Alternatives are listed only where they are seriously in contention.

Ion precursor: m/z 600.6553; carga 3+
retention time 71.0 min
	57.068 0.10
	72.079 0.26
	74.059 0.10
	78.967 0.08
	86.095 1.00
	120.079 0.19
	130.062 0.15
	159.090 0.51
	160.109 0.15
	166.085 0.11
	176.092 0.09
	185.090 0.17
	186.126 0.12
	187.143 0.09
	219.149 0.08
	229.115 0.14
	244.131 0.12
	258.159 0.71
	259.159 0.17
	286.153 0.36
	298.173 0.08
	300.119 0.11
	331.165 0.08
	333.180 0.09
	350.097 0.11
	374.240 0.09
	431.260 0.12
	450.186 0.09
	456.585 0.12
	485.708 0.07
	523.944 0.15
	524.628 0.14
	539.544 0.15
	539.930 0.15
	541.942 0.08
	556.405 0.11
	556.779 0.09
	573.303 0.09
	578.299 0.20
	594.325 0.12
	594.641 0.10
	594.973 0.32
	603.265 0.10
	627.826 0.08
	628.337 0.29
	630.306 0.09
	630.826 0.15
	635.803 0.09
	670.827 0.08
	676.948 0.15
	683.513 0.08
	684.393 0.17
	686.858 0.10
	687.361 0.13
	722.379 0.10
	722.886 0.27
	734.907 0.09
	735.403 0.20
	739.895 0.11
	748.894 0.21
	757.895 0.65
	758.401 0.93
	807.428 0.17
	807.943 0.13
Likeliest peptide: WVAAINTTFDHIGGGLK
Match probability: 99%
Monoisotopic mass: 1798.9366 Da
Error: +4.1 ppm
Source protein: ATPase family AAA domain-containing protein 3 (L484_023520, W9R6N2)
Protein positions: 268-284
Neutral mass: 1798.944 Da
Interpreted peaks: [(72.079, "imm. V"), (74.059, "y1++"), (86.095, "imm. L/I"), (120.079, "imm. F"), (159.090, "imm. W"), (258.159, "a2"), (286.153, "b2"), (374.240, "y4"), (431.260, "y5"), (573.303, "y11++"), (594.641, "precursor-H2O+++"), (594.973, "precursor-NH3+++"), (686.858, "y13++"), (687.361, "y13++ iso1"), (722.379, "y14++"), (748.894, "y15-H2O++"), (757.895, "y15++"), (758.401, "y15++ iso1"), (807.428, "y16++")]

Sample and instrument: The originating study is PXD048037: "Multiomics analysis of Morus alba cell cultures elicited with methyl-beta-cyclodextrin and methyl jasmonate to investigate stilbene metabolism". The analysed material came from Morus alba. Conditions of this sample: material: suspension culture cells; extract: total protein, phenol extraction, tryptic digest; time: 72 h. Proteolytic enzyme: trypsin. The fragmentation method was CID, and the measurements were made on 6550 iFunnel Q-TOF LC/MS.